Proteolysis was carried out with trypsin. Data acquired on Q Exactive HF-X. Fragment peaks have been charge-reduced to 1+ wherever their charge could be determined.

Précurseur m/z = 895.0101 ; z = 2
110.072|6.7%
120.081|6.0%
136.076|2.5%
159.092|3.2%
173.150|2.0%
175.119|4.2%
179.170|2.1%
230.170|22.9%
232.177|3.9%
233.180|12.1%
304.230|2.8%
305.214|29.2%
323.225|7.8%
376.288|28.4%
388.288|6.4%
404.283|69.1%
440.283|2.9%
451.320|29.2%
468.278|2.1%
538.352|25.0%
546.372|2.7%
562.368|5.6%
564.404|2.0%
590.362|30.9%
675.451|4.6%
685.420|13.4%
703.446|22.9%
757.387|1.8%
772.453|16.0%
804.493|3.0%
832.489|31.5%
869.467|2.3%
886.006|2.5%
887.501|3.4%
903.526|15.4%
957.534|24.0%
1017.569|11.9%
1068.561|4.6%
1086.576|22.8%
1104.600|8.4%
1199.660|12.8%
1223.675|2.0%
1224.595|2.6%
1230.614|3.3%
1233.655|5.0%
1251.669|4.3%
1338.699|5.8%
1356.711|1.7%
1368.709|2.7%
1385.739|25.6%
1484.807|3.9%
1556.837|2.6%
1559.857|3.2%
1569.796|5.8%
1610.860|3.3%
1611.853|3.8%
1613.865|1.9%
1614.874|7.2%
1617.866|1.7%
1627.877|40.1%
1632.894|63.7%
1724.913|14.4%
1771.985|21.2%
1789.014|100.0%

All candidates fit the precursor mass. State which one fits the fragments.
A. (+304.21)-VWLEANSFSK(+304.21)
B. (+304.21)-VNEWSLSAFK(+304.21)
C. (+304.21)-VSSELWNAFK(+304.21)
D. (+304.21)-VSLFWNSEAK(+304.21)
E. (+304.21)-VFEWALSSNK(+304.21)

Answer: A

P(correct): 99%
Explained peaks: 451.320: y1 +K(+304.21); 538.352: y2 +S; 685.420: y3 +F; 772.453: y4 +S; 957.534: y6 +AN; 1086.576: y7 +E; 1199.660: y8 +L; 1385.739: y9 +W; 404.283: b1 +(+304.21)-V; 590.362: b2 +W; 703.446: b3 +L; 832.489: b4 +E; 903.526: b5 +A; 1017.569: b6 +N; 1104.600: b7 +S; 1251.669: b8 +F; 1338.699: b9 +S; 869.467: y5-NH3; 1068.561: y7-H2O; 1368.709: y9-NH3; 1233.655: b8-H2O; 376.288: a1; 562.368: a2; 675.451: a3; 804.493: a4; 1223.675: a8; 886.006: p-H2O²⁺; 1789.014: p; 120.081: immonium F; 159.092: immonium W; 305.214: tag ion